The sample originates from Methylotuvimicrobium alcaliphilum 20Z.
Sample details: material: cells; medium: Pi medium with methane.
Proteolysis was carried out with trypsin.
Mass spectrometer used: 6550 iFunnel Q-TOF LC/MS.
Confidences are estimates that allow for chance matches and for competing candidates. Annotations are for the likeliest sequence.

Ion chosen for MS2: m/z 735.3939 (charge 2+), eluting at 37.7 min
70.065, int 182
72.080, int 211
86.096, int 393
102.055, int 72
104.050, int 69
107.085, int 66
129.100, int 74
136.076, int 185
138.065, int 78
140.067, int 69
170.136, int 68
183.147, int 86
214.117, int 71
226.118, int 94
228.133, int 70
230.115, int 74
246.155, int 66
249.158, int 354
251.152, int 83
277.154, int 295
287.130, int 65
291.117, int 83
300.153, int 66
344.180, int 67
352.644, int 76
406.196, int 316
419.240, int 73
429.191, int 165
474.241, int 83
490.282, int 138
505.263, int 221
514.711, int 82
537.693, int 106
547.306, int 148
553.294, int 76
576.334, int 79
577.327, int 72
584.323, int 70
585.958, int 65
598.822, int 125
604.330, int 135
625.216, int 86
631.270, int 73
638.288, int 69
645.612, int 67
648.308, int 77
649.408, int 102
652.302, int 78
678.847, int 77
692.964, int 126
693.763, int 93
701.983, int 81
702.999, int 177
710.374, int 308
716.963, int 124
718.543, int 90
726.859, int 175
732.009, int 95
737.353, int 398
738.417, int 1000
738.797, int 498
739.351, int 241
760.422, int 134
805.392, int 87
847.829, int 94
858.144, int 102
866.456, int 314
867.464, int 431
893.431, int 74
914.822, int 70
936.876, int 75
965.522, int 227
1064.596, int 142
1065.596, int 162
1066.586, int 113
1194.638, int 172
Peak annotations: 86.096 (imm. L/I), 249.158 (a2), 406.196 (b3), 866.456 (y8), 710.374 (y6), 277.154 (b2), 965.522 (y9), 505.263 (b4), 72.080 (imm. V), 136.076 (imm. Y), 1065.596 (y10 M+1), 547.306 (y5), 1064.596 (y10), 490.282 (y4), 604.330 (b5), 760.422 (b7), 576.334 (a5), 678.847 (y12(2+)), 129.100 (y1-18), 102.055 (imm. E), 344.180 (internal ETL)
Possible sequences:
- LYEVVGVYGETLK (high, 99%)
Modifications: none | Molecular formula: C69H108N14O21 | Calculated mass: 1468.7813 Da | Intensity explained: 36% | Bonds covered: 8 of 12 | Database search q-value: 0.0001 | From protein: Cyanate hydratase (cynS, G4SVJ5) | Location: 101-113 | Observed mass: 1468.773 Da